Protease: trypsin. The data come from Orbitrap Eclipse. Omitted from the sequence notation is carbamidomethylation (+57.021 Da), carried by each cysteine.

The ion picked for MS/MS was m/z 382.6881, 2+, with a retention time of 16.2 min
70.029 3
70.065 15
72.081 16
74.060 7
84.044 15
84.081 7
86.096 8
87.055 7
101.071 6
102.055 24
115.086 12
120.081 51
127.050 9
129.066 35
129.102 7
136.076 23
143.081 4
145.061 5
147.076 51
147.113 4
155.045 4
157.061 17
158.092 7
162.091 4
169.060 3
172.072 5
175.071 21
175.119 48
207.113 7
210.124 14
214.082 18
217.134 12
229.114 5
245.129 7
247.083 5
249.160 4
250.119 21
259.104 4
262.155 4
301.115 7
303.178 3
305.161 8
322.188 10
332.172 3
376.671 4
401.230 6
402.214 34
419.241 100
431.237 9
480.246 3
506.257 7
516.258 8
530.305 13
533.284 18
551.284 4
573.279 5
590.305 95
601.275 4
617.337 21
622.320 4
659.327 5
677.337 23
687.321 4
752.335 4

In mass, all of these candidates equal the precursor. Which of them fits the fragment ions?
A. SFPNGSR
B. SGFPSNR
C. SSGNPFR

Option C. Match counts for b and y ions: 3 for A, 3 for B and 7 for C.

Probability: 0.99
Identified fragments: 419.24 y3+, 590.31 y5+, 147.08 a2+, 120.08 F immonium, 175.12 y1+, 402.21 y3-NH3+, 677.34 y6+, 175.07 b2+, 214.08 b3-H2O+, 533.28 y4+, 157.06 b2-H2O+, 70.07 P immonium, 217.13 int(PF-CO), 322.19 y2+, 127.05 int(SG-H2O), 305.16 y2-NH3+, 516.26 y4-NH3+, 87.06 N immonium, 245.13 int(PF), 158.09 y1-NH3+, 401.23 y3-H2O+, 172.07 int(GN), 659.33 y6-H2O+, 145.06 int(SG), 573.28 y5-NH3+, 259.10 int(SGN)